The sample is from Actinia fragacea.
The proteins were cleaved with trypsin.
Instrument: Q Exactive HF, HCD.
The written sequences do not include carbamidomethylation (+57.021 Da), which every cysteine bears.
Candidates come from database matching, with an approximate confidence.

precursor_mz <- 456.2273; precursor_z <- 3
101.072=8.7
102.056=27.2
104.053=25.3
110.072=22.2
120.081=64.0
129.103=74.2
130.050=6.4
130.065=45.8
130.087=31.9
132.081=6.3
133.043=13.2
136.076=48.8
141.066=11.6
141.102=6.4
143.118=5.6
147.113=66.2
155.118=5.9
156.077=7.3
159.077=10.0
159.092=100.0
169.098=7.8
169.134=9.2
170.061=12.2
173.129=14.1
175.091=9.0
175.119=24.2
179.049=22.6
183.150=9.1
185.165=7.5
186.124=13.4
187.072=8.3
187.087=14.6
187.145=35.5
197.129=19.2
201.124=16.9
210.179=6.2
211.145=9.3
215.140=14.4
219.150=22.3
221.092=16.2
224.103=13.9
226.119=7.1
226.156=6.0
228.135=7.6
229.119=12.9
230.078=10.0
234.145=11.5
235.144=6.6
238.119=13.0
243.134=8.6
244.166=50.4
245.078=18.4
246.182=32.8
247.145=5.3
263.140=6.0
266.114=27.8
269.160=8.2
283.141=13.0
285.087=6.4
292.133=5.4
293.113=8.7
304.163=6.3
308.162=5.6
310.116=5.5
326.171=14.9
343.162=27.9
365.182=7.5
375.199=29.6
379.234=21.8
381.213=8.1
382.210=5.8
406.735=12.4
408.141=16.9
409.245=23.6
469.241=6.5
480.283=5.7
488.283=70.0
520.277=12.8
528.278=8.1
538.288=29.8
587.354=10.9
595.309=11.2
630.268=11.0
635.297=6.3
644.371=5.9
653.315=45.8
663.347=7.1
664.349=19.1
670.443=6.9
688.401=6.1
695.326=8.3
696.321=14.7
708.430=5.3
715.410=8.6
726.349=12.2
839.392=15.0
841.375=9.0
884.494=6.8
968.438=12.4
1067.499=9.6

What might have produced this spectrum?
NGKVEWDEYVK
Reliability: 0.99

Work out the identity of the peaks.
102.056: immonium E, 129.103: y1-H2O, 130.087: y1-NH3, 136.076: immonium Y, 147.113: y1, 159.092: immonium W, 246.182: y2, 283.141: b3-NH3, 382.210: b4-NH3, 408.141: int DEY, 409.245: y3, 520.277: y4-H2O, 528.278: b5, 538.288: y4, 653.315: y5, 839.392: y6, 968.438: y7, 1067.499: y8